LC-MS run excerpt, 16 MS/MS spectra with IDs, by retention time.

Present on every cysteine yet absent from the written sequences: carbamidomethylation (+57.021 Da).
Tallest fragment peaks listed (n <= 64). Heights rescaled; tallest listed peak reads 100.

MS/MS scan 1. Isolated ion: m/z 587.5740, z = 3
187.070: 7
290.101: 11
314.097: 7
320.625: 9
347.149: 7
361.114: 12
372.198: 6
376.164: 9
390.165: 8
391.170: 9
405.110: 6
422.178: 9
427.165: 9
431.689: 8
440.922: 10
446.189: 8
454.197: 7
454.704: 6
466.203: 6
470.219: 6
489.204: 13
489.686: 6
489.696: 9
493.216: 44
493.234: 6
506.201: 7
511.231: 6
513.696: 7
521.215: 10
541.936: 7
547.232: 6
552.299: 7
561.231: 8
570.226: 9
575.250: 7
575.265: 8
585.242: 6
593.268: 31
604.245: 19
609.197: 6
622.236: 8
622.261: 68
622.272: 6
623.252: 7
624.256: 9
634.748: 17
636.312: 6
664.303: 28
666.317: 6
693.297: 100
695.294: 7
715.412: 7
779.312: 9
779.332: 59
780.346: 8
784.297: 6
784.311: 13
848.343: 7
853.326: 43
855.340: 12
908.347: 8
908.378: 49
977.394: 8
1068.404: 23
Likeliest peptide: GHPDSVADECAEACSR
P(correct): 0.99
Precursor mass error: +6.3 ppm | Bond coverage: 8 of 15
Peak assignments:
187.070,int. AD
347.149,y6++
390.165,b8++
405.110,int. DEC
422.178,y3
427.165,y7++
493.216,y4
570.226,b11++
575.250,b6-H2O
593.268,b6
604.245,y5-H2O
622.261,y5
634.748,b12++
636.312,a7
664.303,b7
693.297,y6
779.332,b8
853.326,y7
908.378,b9
1068.404,b10

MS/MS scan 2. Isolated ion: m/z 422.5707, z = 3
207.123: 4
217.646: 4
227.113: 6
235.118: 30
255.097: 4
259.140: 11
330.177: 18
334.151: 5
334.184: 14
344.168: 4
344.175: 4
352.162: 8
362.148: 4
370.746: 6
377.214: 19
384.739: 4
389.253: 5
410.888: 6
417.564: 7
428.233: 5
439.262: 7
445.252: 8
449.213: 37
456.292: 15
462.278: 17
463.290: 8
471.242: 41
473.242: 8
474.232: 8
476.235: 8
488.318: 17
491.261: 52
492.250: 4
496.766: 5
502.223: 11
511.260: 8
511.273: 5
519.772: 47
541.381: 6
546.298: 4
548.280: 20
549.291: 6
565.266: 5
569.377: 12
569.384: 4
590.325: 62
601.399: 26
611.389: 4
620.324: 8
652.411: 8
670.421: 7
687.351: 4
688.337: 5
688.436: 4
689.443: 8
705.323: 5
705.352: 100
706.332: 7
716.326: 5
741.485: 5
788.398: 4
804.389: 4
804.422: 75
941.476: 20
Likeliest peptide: KVPHVDVNTTR
P(correct): 0.99
Precursor mass error: +1.2 ppm | Bond coverage: 8 of 10
Peak assignments:
207.123,int. PH-CO
235.118,int. PH
259.140,y2-NH3
330.177,b6-NH3++
344.175,y6-H2O++
352.162,int. HVD
377.214,y3
445.252,b8++
449.213,int. PHVD
462.278,b4
471.242,y8++
473.242,y4-H2O
474.232,y4-NH3
491.261,y4
511.260,y9-NH3++
519.772,y9++
546.298,b10++
548.280,int. PHVDV
590.325,y5
687.351,y6-H2O
688.337,y6-NH3
705.352,y6
804.422,y7
941.476,y8

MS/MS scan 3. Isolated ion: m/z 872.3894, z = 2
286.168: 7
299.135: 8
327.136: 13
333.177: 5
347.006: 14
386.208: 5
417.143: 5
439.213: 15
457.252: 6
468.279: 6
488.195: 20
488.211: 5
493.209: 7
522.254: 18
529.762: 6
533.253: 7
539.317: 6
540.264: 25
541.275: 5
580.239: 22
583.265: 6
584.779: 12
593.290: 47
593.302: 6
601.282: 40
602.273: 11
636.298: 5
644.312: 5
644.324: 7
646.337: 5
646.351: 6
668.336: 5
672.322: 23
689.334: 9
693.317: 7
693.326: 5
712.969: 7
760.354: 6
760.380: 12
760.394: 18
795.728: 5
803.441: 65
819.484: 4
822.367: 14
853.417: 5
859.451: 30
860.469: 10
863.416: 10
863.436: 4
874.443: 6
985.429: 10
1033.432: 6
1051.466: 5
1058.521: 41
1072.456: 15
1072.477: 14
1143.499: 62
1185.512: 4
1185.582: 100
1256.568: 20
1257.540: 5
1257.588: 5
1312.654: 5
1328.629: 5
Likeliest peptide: TGEEAIASYEISCDAK
P(correct): 0.99
Precursor mass error: -1.5 ppm | Bond coverage: 9 of 15
Peak assignments:
333.177,y3
488.195,b5
493.209,y4
580.239,y5
583.265,b6-H2O
601.282,b6
644.324,a7
672.322,b7
693.326,y6
822.367,y7
985.429,y8
1033.432,b10-H2O
1051.466,b10
1072.456,y9
1143.499,y10
1256.568,y11

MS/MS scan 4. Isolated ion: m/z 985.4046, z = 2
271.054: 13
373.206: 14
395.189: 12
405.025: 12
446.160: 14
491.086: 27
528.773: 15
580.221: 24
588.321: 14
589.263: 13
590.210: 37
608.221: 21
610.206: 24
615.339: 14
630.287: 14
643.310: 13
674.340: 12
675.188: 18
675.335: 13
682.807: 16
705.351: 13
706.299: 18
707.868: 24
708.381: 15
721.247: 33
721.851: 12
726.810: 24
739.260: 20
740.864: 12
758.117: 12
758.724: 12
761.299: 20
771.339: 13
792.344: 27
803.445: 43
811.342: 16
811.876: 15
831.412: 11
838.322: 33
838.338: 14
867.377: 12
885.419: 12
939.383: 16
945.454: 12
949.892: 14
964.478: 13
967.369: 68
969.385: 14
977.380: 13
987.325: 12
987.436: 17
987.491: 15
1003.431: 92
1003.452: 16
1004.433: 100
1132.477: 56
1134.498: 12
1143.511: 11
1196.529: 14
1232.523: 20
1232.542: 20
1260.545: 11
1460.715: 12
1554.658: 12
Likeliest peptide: EGEEYMVEPNMQCPEK
P(correct): 0.90
Precursor mass error: +2.2 ppm | Bond coverage: 6 of 15
Peak assignments:
373.206,y3
580.221,a5
590.210,b5-H2O
608.221,b5
721.247,b6-H2O
739.260,b6
792.344,y6
838.322,b7
967.369,b8
1003.431,y8
1004.433,y8 13C
1132.477,y9

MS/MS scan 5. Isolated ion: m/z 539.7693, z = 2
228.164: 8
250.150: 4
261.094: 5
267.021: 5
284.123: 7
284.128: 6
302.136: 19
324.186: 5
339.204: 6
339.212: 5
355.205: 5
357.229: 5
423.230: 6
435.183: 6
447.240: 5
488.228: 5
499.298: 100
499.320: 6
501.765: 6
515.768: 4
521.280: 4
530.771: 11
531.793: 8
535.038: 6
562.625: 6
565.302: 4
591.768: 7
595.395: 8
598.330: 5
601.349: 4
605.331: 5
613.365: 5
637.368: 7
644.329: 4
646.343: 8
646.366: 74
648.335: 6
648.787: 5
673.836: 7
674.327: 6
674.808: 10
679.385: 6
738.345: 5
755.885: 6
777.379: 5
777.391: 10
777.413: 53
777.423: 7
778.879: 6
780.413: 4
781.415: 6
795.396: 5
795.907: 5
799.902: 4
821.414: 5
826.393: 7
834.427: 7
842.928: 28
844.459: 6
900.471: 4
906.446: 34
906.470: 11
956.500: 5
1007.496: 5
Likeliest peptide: ATEMFPNLR
P(correct): 0.99
Precursor mass error: -3.4 ppm | Bond coverage: 5 of 8
Peak assignments:
250.150,y4++
284.123,b3-H2O
302.136,b3
499.298,y4
530.771,precursor-H2O++
646.366,y5
777.413,y6
906.446,y7
1007.496,y8

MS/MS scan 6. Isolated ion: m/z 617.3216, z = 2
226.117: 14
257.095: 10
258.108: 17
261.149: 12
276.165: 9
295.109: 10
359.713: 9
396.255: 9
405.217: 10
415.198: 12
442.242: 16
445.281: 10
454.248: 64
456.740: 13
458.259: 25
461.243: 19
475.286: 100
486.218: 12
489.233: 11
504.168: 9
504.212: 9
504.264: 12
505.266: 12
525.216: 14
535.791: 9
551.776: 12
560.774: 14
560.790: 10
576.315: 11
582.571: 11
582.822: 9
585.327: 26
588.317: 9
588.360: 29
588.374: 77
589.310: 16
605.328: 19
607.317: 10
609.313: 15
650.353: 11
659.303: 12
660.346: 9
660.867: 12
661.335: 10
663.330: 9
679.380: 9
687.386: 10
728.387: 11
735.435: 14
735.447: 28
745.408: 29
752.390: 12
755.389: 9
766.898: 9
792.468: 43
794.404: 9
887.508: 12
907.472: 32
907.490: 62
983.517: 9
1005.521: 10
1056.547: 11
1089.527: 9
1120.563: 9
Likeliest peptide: IM[+15.9949]DIQIDELK
P(correct): 0.90
Precursor mass error: -2.9 ppm | Bond coverage: 3 of 9
Peak assignments:
461.243,a4
489.233,b4
504.264,y4
551.776,y9-H2O++
560.774,y9++
728.387,y6-NH3
745.408,y6
1056.547,y9-CH4SO
1120.563,y9

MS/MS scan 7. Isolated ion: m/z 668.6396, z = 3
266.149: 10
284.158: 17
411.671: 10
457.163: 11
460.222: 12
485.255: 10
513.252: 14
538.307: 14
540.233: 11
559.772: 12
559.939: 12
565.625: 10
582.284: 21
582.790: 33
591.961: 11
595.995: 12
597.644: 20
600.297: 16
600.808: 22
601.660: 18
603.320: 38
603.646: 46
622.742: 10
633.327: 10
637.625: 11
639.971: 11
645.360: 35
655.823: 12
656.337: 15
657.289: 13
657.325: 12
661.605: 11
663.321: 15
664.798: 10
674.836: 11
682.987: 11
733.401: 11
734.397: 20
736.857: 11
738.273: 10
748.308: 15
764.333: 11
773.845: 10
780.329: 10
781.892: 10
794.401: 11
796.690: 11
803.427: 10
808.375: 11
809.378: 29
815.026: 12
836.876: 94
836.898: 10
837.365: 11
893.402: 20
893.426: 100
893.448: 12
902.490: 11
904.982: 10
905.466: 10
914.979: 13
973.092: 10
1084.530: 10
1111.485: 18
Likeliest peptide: SMIGAAGHDDGVCTWTGIR
P(correct): 0.90
Precursor mass error: -1.0 ppm | Bond coverage: 5 of 18
Peak assignments:
460.222,b5
513.252,b6-H2O
733.401,y6
764.333,y14-NH3++
808.375,y15++
836.876,y16++
893.426,y7
1111.485,b12

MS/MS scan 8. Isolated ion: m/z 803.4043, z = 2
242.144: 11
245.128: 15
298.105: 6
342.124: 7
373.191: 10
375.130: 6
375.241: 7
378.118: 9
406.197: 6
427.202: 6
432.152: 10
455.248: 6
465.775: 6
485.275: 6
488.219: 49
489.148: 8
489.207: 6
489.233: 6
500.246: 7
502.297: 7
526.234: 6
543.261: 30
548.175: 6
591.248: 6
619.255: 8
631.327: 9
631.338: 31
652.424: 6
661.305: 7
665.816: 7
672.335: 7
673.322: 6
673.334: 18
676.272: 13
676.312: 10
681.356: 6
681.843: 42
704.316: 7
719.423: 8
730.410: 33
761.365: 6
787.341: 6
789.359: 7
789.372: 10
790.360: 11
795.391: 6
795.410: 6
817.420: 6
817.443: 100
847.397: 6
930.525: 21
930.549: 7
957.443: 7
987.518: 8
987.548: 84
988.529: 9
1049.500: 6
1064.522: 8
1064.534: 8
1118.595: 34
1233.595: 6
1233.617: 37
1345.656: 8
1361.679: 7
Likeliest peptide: MLQDMGISVEQNLK
P(correct): 0.99
Precursor mass error: +2.4 ppm | Bond coverage: 9 of 13
Peak assignments:
245.128,b2
373.191,b3
432.152,int. QDMG
465.775,y8++
485.275,y4-NH3
488.219,b4
502.297,y4
619.255,b5
631.338,y5
672.335,y12-H2O++
676.272,b6
730.410,y6
761.365,a7
789.359,b7
817.443,y7
930.525,y8
957.443,b9-H2O
987.548,y9
1118.595,y10
1233.617,y11
1361.679,y12

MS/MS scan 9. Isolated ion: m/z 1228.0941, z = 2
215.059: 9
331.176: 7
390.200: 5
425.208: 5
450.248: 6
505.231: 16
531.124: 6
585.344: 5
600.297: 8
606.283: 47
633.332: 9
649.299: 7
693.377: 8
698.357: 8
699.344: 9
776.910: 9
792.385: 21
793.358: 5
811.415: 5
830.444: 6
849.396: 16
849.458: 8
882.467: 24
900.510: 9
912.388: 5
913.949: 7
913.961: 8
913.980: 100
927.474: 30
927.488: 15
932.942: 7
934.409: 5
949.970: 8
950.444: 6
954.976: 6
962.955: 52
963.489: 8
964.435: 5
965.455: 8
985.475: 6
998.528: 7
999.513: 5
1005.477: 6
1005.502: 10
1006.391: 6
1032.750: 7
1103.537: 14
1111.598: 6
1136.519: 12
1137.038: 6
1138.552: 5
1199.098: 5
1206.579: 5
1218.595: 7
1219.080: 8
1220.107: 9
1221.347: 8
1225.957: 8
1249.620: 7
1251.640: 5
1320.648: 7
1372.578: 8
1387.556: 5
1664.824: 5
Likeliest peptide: LAAETAYETQQLMGGVSVTDNTR
P(correct): 0.90
Precursor mass error: +1.6 ppm | Bond coverage: 9 of 22
Peak assignments:
505.231,y4
606.283,y5
792.385,y7
849.396,b8
950.444,b9
985.475,y18++
1005.502,y10
1136.519,y11
1206.579,b11
1219.080,precursor-H2O++
1249.620,y12

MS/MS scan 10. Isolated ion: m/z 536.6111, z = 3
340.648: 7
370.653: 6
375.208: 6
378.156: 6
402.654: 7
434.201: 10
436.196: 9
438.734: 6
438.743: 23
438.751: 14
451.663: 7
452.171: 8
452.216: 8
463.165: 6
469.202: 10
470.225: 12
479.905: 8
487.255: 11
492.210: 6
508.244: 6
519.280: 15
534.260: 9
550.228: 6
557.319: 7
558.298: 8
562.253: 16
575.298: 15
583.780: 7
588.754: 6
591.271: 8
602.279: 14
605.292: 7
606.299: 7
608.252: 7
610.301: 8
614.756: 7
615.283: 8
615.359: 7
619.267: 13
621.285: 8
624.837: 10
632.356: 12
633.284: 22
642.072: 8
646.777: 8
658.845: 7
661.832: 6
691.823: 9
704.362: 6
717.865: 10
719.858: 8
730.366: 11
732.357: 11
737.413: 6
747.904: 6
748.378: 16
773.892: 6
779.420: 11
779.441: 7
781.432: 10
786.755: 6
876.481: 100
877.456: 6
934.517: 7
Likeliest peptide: IGPSDYVPFLEDKK
P(correct): 0.90
Precursor mass error: -8.0 ppm | Bond coverage: 6 of 13
Peak assignments:
438.743,y7++
452.216,b5-H2O
470.225,b5
487.255,int. PFLE
519.280,y4
602.279,int. PFLED
605.292,a6
615.283,b6-H2O
632.356,y5
633.284,b6
661.832,y11-H2O++
704.362,a7
732.357,b7
779.420,y6
876.481,y7

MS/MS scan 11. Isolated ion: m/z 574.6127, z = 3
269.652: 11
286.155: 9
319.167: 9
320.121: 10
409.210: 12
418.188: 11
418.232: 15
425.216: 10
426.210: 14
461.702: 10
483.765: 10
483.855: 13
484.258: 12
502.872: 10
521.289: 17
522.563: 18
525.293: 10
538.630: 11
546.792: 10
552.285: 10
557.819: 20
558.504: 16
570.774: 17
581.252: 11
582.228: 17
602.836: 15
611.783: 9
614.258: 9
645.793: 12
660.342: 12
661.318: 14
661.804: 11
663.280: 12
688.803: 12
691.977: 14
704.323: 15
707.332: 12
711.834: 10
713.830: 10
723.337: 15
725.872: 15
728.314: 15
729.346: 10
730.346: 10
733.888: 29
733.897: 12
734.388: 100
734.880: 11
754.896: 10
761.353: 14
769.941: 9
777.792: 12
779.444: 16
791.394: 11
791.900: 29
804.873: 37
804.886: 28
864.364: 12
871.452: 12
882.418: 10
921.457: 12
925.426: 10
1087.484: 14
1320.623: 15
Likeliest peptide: ISSIHVNGWFGDFDK
P(correct): 0.90
Precursor mass error: -2.7 ppm | Bond coverage: 6 of 14
Peak assignments:
269.652,b5++
320.121,int. FGD
409.210,y3
581.252,y5
728.314,y6
734.388,b7-NH3
761.353,y13++
791.394,b8-NH3
804.873,y14++

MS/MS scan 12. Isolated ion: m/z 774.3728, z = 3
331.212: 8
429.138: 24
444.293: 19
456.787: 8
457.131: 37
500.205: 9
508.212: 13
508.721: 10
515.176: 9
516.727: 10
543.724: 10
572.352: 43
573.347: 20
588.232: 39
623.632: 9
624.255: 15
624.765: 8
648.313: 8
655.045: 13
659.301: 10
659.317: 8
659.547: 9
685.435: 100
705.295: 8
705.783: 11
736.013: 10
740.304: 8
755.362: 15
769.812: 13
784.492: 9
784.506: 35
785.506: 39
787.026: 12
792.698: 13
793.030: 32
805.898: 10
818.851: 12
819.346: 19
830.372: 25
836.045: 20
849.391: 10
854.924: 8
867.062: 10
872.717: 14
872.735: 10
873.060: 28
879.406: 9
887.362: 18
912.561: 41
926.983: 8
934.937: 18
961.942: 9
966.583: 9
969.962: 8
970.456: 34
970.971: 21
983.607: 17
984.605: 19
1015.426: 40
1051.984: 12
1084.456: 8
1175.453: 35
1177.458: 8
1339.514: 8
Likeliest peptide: [-17.0265]-QQNDDRFQCYAQVIQIVGR
P(correct): 0.99
Precursor mass error: -2.3 ppm | Bond coverage: 12 of 18
Peak assignments:
331.212,y3
444.293,y4
456.787,y8++
508.212,b8++
572.352,y5
588.232,b9++
685.435,y6
740.304,b6
784.506,y7
818.851,b13++
819.346,b13++ 13C
887.362,b7
912.561,y8
926.983,y15++
966.583,y9-NH3
983.607,y9
984.605,y9 13C
1015.426,b8
1175.453,b9

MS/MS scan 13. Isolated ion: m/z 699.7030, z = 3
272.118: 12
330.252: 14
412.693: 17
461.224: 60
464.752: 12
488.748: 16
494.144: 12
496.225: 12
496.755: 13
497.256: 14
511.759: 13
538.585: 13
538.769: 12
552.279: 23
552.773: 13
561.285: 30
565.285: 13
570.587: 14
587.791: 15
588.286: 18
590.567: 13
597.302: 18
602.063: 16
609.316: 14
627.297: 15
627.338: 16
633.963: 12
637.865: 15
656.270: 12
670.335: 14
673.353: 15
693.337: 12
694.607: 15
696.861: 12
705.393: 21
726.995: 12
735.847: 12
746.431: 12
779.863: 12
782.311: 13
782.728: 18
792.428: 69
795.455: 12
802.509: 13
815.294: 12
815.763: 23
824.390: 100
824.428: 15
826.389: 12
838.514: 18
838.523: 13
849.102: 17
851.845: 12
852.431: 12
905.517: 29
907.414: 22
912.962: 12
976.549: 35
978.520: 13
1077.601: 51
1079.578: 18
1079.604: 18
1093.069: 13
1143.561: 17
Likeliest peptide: ISHGISDNPVTAISMVALGSK
P(correct): 0.90
Precursor mass error: -3.1 ppm | Bond coverage: 7 of 20
Peak assignments:
412.693,b8++
461.224,b9++
552.279,b11-H2O++
552.773,b11-NH3++
561.285,b11++
587.791,b12-H2O++
588.286,b12-NH3++
696.861,b14++
705.393,y7
792.428,y8
824.390,b8
905.517,y9
976.549,y10
1077.601,y11

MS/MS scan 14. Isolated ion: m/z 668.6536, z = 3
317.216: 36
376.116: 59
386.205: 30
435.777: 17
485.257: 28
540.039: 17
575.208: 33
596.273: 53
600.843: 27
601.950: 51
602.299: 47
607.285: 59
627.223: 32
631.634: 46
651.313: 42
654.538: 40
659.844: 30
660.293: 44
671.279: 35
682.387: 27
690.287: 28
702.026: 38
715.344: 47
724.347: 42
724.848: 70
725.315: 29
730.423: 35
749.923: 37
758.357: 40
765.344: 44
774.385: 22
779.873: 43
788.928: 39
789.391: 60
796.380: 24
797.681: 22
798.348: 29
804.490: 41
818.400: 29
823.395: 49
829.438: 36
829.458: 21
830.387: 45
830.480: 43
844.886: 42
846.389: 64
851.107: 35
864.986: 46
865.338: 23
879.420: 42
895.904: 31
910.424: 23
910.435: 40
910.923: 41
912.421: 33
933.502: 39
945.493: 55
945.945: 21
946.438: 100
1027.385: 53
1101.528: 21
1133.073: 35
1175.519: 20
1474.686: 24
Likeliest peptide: IAQDEMIMNEFVEHLGK
P(correct): 0.99
Precursor mass error: -5.1 ppm | Bond coverage: 8 of 16
Peak assignments:
317.216,y3
602.299,y10++
607.285,y15+++
671.279,b6-NH3
682.387,y6
715.344,y12-H2O++
724.347,y12++
724.848,y12++ 13C
779.873,y13-H2O++
829.458,y7
846.389,y14++
910.424,y15++
910.923,y15++ 13C
945.945,y16++
1175.519,b10

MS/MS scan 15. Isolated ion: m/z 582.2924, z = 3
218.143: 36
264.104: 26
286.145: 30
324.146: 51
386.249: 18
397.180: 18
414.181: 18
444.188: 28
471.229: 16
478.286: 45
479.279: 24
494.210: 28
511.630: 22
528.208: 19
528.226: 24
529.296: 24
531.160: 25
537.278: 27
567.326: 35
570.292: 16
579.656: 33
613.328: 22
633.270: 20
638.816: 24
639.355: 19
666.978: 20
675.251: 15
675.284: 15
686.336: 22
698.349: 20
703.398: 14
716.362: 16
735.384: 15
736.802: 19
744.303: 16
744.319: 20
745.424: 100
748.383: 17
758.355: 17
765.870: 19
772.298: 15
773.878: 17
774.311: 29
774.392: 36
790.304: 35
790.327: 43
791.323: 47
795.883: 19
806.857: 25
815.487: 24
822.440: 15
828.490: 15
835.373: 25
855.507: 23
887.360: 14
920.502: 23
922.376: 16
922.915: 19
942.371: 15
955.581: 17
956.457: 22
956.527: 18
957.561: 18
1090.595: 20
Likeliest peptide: FHENFDPIELWVAK
P(correct): 0.90
Precursor mass error: -3.8 ppm | Bond coverage: 6 of 13
Peak assignments:
414.181,b3
444.188,b7++
478.286,y8++
528.226,b4
675.284,b5
745.424,y6
772.298,b6-H2O
790.304,b6
887.360,b7

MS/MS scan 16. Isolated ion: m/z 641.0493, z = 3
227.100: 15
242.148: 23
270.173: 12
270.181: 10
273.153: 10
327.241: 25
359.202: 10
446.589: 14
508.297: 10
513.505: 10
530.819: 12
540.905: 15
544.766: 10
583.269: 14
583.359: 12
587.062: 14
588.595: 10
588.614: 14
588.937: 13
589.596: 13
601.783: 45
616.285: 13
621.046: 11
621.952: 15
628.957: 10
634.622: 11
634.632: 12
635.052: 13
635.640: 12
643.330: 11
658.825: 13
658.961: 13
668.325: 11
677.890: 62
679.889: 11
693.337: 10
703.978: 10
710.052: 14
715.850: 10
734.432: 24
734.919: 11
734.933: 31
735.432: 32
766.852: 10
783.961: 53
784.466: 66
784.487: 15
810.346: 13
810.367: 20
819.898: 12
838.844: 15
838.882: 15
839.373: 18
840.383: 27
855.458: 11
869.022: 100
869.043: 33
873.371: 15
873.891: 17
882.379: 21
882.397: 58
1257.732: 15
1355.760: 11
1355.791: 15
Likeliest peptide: AIGLVIPELAGKLDGISVR
P(correct): 0.90
Precursor mass error: -7.7 ppm | Bond coverage: 7 of 18
Peak assignments:
242.148,b3
270.181,int. GLV
508.297,y10++
635.052,precursor-H2O+++
677.890,y13++
734.432,y14++
734.933,y14++ 13C
735.432,y14++ 13C2
783.961,y15++
784.466,y15++ 13C
869.022,y17++
1257.732,y12

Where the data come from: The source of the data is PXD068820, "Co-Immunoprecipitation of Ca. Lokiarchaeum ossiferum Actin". Source organism: Candidatus Lokiarchaeum ossiferum. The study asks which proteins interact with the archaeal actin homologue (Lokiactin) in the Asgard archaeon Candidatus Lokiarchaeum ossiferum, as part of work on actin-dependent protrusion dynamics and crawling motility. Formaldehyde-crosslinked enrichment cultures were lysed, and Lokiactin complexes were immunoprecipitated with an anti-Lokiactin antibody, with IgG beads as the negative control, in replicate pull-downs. The enzyme used for digestion was trypsin. Measured on timsTOF HT.